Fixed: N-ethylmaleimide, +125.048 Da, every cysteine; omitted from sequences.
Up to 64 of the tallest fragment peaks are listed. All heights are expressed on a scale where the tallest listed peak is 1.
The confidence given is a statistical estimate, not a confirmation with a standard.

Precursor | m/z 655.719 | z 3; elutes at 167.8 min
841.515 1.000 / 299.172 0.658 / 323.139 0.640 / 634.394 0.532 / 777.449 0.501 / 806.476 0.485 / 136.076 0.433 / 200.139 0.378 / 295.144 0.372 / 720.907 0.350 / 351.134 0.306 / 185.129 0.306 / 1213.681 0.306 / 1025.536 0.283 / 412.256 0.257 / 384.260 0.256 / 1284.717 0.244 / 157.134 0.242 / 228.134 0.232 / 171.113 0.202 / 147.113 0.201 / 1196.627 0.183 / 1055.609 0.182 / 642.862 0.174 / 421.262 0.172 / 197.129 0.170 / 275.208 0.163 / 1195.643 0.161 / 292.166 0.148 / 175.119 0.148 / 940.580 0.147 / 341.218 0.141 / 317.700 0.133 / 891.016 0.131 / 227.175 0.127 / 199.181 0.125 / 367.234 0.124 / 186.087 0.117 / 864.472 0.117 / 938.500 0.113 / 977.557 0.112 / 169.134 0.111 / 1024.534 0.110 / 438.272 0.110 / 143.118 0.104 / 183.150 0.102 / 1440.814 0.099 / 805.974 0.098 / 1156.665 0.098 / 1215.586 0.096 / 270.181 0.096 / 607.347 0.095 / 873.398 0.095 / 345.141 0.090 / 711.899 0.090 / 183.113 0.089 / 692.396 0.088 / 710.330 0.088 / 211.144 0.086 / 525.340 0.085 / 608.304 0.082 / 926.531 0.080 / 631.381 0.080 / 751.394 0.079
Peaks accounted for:
- int(LG-CO), 143.118
- y1, 147.113
- a2, 157.134
- int(VP-CO), 169.134
- int(LG), 171.113
- int(PI-CO), 183.150
- b2, 185.129
- int(AN), 186.087
- int(VP), 197.129
- int(IL-CO), 199.181
- int(NI-CO), 200.139
- int(PI), 211.144
- int(IL), 227.175
- int(NI), 228.134
- int(LGV), 270.181
- y2, 275.208
- b3, 299.172
- int(NIL), 341.218
- int(AGTD), 345.141
- a4, 384.260
- b4, 412.256
- y7++, 421.262
- b5, 525.340
- y11++, 607.347
- y5, 631.381
- y12++, 642.862
- y13++, 692.396
- y14-H2O++, 711.899
- y14++, 720.907
- y15++, 777.449
- y7, 841.515
- y17++, 891.016
- y18++, 926.531
- y8, 940.580
- y9, 1055.609
- y10, 1156.665
- y11, 1213.681
- y12, 1284.717
- y14, 1440.814
Call: IANILGVAGTDVPINEIKK
Certainty: near certain
Modified residues: none
Elemental formula: C88H153N23O27
Monoisotopic mass: 1964.1306 Da
Explained intensity: 61%
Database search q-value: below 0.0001
Precursor neutral mass: 1964.135 Da

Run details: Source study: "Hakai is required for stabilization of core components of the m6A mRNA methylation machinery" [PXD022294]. Sample source (organism): Drosophila melanogaster. The sample: strain: S2R+; material: cells; genotype: control knockdown (lacZ dsRNA). The protease used was trypsin. MS2 spectra: HCD, acquired on Q Exactive Plus.